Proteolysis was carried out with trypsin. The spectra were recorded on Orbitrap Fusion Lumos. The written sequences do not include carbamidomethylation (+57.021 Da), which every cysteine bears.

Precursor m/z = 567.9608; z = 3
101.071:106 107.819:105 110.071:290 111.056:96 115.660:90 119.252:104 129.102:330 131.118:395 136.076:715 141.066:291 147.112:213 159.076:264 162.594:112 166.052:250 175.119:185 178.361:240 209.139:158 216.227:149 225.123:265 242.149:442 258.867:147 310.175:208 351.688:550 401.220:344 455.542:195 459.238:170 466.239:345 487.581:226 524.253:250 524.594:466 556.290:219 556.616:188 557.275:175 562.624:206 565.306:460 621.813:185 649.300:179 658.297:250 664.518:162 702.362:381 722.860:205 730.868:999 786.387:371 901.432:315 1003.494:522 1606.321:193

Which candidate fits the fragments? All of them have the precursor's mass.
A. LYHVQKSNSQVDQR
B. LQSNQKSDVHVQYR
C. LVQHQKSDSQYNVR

B. Matched ions (b and y): 1 for A, 10 for B and 1 for C.

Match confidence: 0.99
Peak labels: 175.119 = y1; 466.239 = y3; 565.306 = y4; 702.362 = y5; 351.688 = y5^2+; 401.220 = y6^2+; 1003.494 = y8; 730.868 = y12^2+; 487.581 = y12^3+; 242.149 = b2; 901.432 = b8; 621.813 = y10-17^2+; 786.387 = y13-17^2+; 225.123 = b2-17; 101.071 = immonium Q; 110.071 = immonium H; 136.076 = immonium Y